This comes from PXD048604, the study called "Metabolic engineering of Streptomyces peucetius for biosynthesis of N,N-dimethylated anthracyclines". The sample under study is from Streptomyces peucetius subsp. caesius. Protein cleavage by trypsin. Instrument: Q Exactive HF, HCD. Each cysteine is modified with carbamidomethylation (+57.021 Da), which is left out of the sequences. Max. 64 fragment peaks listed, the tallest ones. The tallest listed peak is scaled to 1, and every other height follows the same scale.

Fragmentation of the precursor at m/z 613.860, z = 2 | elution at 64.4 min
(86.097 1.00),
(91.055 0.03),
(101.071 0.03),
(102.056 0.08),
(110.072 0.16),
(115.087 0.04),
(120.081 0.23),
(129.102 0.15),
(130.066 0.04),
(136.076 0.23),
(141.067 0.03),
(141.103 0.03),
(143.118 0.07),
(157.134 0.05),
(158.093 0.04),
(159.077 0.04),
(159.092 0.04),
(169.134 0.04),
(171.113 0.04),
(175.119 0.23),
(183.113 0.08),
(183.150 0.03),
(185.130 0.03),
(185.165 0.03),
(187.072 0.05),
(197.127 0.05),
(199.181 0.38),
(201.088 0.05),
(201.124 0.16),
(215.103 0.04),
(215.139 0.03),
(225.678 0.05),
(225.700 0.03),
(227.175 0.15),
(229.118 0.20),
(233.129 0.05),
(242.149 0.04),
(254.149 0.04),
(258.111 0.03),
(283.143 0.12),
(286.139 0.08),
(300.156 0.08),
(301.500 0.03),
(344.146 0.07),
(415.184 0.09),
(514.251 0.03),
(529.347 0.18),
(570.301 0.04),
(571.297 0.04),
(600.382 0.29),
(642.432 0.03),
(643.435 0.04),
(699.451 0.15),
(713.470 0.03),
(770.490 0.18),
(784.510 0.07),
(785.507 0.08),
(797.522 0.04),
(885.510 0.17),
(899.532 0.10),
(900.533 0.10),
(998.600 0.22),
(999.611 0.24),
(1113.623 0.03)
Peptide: LDLDAVAGILAR
Estimated probability: 0.99
PTMs: none | Chemical formula: C54H95N15O17 | Calculated monoisotopic mass: 1225.7030 Da | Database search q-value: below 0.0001
Peak annotations: 175.119 is y1 | 529.347 is y5 | 600.382 is y6 | 699.451 is y7 | 770.490 is y8 | 885.510 is y9 | 998.600 is y10 | 1113.623 is y11 | 229.118 is b2 | 158.093 is y1-NH3 | 201.124 is a2 | 143.118 is int AV-CO | 157.134 is int LA-CO | 159.077 is int DA-CO | 171.113 is int AV | 185.130 is int LA | 187.072 is int DA | 199.181 is int IL-CO | 227.175 is int IL | 242.149 is int AVA | 286.139 is int DAV | 300.156 is int LDA | 344.146 is int DLD | 415.184 is int DLDA | 86.097 is imm. L/I | 999.611 is y10+i